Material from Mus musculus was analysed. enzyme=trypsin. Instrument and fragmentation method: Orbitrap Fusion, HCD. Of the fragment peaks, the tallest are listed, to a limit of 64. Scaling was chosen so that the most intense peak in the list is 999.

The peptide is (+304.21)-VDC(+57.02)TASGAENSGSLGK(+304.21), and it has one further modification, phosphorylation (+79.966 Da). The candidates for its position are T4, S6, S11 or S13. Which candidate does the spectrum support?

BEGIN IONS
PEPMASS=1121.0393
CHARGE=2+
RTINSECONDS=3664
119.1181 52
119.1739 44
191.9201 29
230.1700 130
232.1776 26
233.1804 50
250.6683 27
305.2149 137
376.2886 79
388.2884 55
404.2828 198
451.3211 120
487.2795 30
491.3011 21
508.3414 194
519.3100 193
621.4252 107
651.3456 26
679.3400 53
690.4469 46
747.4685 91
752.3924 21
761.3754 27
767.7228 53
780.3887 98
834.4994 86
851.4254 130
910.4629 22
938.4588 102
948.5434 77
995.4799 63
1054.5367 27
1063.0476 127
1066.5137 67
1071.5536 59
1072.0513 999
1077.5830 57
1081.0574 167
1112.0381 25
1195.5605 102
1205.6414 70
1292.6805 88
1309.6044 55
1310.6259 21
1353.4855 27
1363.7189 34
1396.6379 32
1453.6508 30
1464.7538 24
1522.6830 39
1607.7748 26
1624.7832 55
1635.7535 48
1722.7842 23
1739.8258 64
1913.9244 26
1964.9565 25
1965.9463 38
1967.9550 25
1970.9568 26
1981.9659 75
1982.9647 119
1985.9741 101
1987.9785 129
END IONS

It is S13, and not S11, that fits b11 at 1396.6379 and b12 at 1453.6508. Ion(s) b6 at 938.4588, b8 at 1066.5137 and b9 at 1195.5605: match for S13, no match for S6. Compatible with b5 at 851.4254, b6 at 938.4588 and b9 at 1195.5605: S13. Not compatible: T4. The answer is S13, corresponding to (+304.21)-VDC(+57.02)TASGAENSGS(+79.97)LGK(+304.21).

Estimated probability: 99%
Matched peaks: 451.3211 -> y1 | 508.3414 -> y2 | 621.4252 -> y3 | 1722.7842 -> y14 | 404.2828 -> b1 | 519.3100 -> b2 | 679.3400 -> b3 | 780.3887 -> b4 | 851.4254 -> b5 | 938.4588 -> b6 | 995.4799 -> b7 | 1066.5137 -> b8 | 1195.5605 -> b9 | 1309.6044 -> b10 | 1396.6379 -> b11 | 1453.6508 -> b12 | 690.4469 -> y4-H3PO4 | 747.4685 -> y5-H3PO4 | 834.4994 -> y6-H3PO4 | 948.5434 -> y7-H3PO4 | 1077.5830 -> y8-H3PO4 | 1205.6414 -> y10-H3PO4 | 1292.6805 -> y11-H3PO4 | 1363.7189 -> y12-H3PO4 | 1464.7538 -> y13-H3PO4 | 1624.7832 -> y14-H3PO4 | 1739.8258 -> y15-H3PO4 | 1522.6830 -> b13-H3PO4 | 1635.7535 -> b14-H3PO4 | 376.2886 -> a1 | 651.3456 -> a3 | 752.3924 -> a4 | 910.4629 -> a6 | 1072.0513 -> precursor-H3PO4(2+) | 1112.0381 -> precursor-H2O(2+) | 305.2149 -> cleaved tag